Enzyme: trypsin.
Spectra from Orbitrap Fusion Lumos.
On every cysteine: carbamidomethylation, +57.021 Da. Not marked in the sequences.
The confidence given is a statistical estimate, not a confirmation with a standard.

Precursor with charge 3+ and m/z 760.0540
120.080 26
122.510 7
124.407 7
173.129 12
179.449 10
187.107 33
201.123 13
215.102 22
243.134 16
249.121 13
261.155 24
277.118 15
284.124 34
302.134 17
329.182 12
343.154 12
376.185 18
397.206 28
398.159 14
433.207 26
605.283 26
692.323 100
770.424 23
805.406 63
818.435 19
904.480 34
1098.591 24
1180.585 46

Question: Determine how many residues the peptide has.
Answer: The peptide is 22 residues long.

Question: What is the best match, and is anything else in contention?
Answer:
1. DVSILELGDGVFEVLSTAGDNK [almost certain]

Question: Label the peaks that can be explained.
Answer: 120.080 imm. F | 173.129 int(SI-CO) | 187.107 a2 | 201.123 int(SI) | 215.102 b2 | 243.134 int(LE) | 261.155 y2 | 277.118 int(FE) | 284.124 b3-H2O | 302.134 b3 | 376.185 y3 | 397.206 b4-H2O | 433.207 y4 | 605.283 y6 | 692.323 y7 | 770.424 b7 | 805.406 y8 | 904.480 y9 | 1180.585 y11

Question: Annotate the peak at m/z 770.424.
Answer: Identity of m/z 770.424: b7 - the first 7 residues (DVSILEL), charge 1+.